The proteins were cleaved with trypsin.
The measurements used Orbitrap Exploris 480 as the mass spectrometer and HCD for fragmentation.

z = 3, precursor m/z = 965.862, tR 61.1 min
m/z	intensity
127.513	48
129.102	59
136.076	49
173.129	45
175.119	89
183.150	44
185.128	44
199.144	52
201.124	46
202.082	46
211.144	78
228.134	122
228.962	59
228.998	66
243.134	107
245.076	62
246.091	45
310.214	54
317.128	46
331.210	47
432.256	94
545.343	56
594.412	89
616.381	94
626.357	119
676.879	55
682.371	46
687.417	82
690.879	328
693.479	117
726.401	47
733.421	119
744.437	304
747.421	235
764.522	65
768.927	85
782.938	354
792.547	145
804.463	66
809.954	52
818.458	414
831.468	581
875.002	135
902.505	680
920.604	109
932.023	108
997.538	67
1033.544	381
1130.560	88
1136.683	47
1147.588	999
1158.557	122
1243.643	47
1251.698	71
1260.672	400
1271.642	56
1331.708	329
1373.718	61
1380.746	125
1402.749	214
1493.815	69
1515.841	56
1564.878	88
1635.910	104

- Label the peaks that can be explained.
  175.119: y1 +R
331.210: y3 +GV
432.256: y4 +T
545.343: y5 +L
616.381: y6 +A
687.417: y7 +A
744.437: y8 +G
831.468: y9 +S
902.505: y10 +A
1033.544: y11 +M
1147.588: y12 +N
1260.672: y13 +I
1331.708: y14 +A
1402.749: y15 +A
1515.841: y16 +L
594.412: b5
693.479: b6 +V
792.547: b7 +V
920.604: b8 +Q
1136.683: b10 +SE
1251.698: b11 +D
626.357: b11(2+)
1380.746: b12 +E
690.879: b12(2+)
747.421: b13(2+) +L
1564.878: b14 +A
782.938: b14(2+)
1635.910: b15 +A
818.458: b15(2+)
875.002: b16(2+) +I
932.023: b17(2+) +N
997.538: b18(2+) +M
1130.560: y12-17
1243.643: y13-17
682.371: b12-17(2+)
809.954: b15-17(2+)
183.150: PI-28 internal
185.128: LA internal
199.144: VV internal
211.144: PI internal
228.134: VQ internal
243.134: EL internal
245.076: ED internal
246.091: NM internal
310.214: PIV internal
317.128: NMA internal

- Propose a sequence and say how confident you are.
  KRPIVVVQSEDELAAINMASGAALTGVR
Estimated confidence: firm

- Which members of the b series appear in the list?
  b5, b6, b7, b8, b10, b11, b12, b13, b14, b15, b16, b17 and b18.

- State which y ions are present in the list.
  y1, y3, y4, y5, y6, y7, y8, y9, y10, y11, y12, y13, y14, y15 and y16.

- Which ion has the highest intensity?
  Peak m/z 1147.588 -> y12: the last 12 residues (NMASGAALTGVR), charge 1+.

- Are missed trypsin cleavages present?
  The count is 1, after K1.